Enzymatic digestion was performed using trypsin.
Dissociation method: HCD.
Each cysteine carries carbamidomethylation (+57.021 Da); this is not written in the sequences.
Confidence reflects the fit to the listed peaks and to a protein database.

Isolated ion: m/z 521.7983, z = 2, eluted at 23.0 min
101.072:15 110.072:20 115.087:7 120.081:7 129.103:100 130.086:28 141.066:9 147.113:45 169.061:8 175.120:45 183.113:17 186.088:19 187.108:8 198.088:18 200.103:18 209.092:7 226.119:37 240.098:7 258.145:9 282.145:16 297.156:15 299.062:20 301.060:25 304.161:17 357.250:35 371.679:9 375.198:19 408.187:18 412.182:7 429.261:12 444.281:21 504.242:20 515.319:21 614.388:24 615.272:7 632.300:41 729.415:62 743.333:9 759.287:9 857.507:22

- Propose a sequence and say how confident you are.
  ANKDVASPLK 0.99

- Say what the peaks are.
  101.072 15 n/a
110.072 20 n/a
115.087 7 n/a
120.081 7 n/a
129.103 100 y1-H2O
130.086 28 y1-NH3
141.066 9 n/a
147.113 45 y1
169.061 8 b2-NH3
175.120 45 n/a
183.113 17 n/a
186.088 19 b2
187.108 8 n/a
198.088 18 n/a
200.103 18 n/a
209.092 7 n/a
226.119 37 n/a
240.098 7 n/a
258.145 9 VAS internal
282.145 16 n/a
297.156 15 b3-NH3
299.062 20 n/a
301.060 25 n/a
304.161 17 n/a
357.250 35 y3
371.679 9 n/a
375.198 19 n/a
408.187 18 n/a
412.182 7 b4-NH3
429.261 12 y8^2+
444.281 21 y4
504.242 20 n/a
515.319 21 y5
614.388 24 y6
615.272 7 n/a
632.300 41 n/a
729.415 62 y7
743.333 9 n/a
759.287 9 n/a
857.507 22 y8

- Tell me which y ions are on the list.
  y1, y3, y4, y5, y6, y7 and y8.

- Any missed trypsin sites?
  After K3; 1 in total.